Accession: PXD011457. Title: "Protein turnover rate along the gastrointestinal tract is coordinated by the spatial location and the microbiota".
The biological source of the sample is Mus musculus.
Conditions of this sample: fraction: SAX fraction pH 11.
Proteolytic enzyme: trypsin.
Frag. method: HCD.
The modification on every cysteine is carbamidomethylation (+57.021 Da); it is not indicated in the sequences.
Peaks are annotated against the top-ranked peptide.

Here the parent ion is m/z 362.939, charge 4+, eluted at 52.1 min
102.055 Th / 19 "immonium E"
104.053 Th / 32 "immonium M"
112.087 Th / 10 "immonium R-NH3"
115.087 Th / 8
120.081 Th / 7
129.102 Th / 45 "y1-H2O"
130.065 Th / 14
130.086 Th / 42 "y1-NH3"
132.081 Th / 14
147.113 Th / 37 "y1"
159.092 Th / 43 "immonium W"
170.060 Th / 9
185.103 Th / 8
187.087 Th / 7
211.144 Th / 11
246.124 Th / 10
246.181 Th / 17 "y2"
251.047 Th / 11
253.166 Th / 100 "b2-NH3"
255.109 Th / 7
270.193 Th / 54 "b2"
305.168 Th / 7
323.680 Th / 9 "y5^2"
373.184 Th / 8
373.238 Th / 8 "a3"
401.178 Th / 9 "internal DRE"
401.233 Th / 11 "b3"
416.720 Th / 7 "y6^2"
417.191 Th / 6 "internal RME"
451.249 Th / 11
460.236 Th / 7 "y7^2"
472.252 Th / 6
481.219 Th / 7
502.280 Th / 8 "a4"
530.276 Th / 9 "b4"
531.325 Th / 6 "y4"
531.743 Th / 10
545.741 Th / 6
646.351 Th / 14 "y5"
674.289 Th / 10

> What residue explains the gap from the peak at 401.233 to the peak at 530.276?
A difference of 129.043 is observed; it matches glutamate (E), residue mass 129.043.

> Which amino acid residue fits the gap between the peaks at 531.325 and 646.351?
The spacing of 115.026 matches aspartate (D), whose residue mass is 115.027.

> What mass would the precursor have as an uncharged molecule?
It is 1447.727 Da, since (m/z − 1.00728) × 4 gives that value.

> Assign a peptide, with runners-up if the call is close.
  LRMESWDREVK [very high]

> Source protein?
NADH dehydrogenase [ubiquinone] 1 beta subcomplex subunit 9 (Ndufb9, Q9CQJ8), residues 128 to 138.

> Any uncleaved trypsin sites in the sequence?
Missed after R2 and R8; count 2.